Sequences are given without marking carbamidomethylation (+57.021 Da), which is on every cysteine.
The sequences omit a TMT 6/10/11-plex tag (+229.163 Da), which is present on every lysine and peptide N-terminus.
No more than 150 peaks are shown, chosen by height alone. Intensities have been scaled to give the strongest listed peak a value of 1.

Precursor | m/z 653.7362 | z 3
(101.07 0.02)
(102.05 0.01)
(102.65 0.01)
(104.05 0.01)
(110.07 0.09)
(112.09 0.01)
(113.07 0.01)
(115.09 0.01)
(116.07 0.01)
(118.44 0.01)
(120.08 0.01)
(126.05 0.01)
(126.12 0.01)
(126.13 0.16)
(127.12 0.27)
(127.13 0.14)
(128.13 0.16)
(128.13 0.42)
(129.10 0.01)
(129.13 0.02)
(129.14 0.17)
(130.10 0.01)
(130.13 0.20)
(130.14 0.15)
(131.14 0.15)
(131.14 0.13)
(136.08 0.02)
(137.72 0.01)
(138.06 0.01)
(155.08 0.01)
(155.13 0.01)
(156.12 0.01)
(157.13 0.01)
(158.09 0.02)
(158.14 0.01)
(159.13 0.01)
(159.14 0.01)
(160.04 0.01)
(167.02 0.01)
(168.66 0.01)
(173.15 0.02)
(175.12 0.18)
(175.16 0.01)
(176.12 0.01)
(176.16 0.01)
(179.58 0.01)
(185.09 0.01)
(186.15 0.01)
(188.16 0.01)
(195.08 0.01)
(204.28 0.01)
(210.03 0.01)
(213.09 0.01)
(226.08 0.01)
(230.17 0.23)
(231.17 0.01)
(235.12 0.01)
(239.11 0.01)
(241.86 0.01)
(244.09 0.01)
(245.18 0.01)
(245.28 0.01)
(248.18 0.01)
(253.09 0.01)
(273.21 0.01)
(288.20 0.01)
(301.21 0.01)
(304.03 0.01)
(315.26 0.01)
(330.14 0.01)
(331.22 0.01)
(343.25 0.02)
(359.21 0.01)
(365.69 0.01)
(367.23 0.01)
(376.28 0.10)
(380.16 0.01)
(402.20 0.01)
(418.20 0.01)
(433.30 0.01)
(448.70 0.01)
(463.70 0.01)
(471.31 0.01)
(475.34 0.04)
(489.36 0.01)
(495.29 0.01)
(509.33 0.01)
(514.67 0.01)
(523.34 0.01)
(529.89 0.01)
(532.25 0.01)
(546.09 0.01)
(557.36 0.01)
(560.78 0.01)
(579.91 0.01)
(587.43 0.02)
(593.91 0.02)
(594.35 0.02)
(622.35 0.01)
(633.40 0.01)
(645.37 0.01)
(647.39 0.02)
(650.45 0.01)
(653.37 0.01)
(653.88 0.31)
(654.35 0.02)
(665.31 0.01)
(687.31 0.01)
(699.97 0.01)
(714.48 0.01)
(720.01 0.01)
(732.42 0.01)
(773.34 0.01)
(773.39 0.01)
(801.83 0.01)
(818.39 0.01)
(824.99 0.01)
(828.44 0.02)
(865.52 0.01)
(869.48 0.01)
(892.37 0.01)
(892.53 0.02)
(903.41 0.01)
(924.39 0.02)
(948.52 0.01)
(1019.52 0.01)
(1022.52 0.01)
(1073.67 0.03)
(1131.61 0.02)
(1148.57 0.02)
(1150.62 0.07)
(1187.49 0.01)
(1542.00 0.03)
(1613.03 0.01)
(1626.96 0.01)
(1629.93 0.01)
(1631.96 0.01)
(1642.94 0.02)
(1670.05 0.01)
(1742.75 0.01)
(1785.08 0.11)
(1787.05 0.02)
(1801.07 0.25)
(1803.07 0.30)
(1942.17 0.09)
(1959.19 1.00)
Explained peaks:
precursor	1959.19
tag reporter	128.13
tag reporter	127.12
tag ion	230.17
tag reporter	130.13
y1	175.12
tag reporter	129.14
tag reporter	128.13
tag reporter	126.13
tag reporter	131.14
tag reporter	130.14
tag reporter	127.13
tag reporter	131.14
b10	1785.08
b7	1542.00
tag reporter	129.13
b4^2+	593.91
Q immonium	101.07
y1-NH3	158.09
b1	587.43
tag ion isotope	231.17
b8	1613.03
b9	1670.05
E immonium	102.05
R-NH3 immonium	112.09
y7	773.39
b5^2+	650.45
y1 isotope	176.12
y3-NH3	330.14
y4	418.20
b6^2+	714.48
y5	532.25
tag reporter	126.12
Potential peptides:
* KIKELQNAGDR, 0.90
Modifications: only the fixed ones
Formula: C77[13C]12H154N21[15N]3O24
Precursor mass error: -0.7 ppm
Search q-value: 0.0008
From protein: Plectin (PLEC, Q15149)
Protein positions: 808-818
Taxon: Homo sapiens
Observed mass: 1958.187 Da

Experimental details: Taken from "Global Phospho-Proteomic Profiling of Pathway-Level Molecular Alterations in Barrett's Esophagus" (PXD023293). Sample source (organism): Homo sapiens. Conditions of this sample: material: esophageal biopsy; multiplexed: Barrett's esophagus, paired adjacent normal and non-Barrett's control biopsies. The proteins were cleaved with trypsin. Recorded on Q Exactive HF-X. Fragment m/z values are singly charged equivalents where a charge could be assigned, and as recorded otherwise.